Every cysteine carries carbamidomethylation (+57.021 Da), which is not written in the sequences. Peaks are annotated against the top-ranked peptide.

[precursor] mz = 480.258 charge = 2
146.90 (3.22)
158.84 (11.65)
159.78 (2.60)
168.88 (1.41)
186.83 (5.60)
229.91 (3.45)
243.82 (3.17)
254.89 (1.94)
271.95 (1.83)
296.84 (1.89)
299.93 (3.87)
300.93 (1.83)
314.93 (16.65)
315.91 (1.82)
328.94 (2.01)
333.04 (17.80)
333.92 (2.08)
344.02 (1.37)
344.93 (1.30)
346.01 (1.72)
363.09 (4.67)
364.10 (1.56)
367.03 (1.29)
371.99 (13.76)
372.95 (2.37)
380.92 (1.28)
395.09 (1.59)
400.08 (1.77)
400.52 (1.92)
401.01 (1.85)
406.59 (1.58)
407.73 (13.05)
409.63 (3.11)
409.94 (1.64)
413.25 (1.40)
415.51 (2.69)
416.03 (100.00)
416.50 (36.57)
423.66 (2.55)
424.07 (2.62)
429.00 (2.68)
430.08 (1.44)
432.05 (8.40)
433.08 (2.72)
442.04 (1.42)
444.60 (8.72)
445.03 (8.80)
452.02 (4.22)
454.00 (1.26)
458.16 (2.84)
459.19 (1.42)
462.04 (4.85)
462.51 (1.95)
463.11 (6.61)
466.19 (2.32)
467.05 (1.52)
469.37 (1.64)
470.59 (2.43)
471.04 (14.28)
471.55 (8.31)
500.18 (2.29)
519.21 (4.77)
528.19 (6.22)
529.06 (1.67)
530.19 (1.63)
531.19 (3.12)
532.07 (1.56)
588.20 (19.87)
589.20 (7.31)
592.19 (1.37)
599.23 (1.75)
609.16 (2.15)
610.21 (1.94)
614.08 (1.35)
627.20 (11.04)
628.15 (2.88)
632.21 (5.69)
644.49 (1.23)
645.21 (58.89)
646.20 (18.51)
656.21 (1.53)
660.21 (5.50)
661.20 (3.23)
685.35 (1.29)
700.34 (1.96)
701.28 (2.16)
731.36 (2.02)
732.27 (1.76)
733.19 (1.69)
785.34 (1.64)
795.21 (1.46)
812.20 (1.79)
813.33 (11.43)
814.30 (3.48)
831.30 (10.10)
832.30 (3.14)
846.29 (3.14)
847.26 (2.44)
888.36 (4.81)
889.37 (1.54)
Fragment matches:
- y1, 146.90
- y2, 333.04
- y3, 432.05
- y4, 531.19
- y5, 588.20
- y6, 645.21
- y7, 831.30
- y7(2+), 416.03
- y8, 888.36
- y8(2+), 445.03
- b3, 314.93
- b4, 371.99
- b5, 429.00
- b6, 528.19
- b7, 627.20
- b8, 813.33
- b7-H2O, 609.16
- precursor-H2O(2+), 471.04
- Imm-W, 158.84
- b4 13C, 372.95
- y3 13C, 433.08
- b6 13C, 529.06
- y5 13C, 589.20
- y6 13C, 646.20
- y7 13C, 832.30
- y8 13C, 889.37
Peptide call: AGWGGVVWK [0.99]
Monoisotopic mass: 958.5025 Da; Explained intensity: 61%; Bonds covered: 8 of 8; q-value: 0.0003; Observed mass: 958.501 Da

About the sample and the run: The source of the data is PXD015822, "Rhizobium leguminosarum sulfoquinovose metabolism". The sample under study is from Rhizobium cf. leguminosarum. Sample details: material: whole cell lysate; treatment: sulfoquinovose. Protease for the digest: trypsin. Data were collected with CID fragmentation on LTQ Orbitrap Elite. The fragment scans are low resolution (about ±0.5 m/z).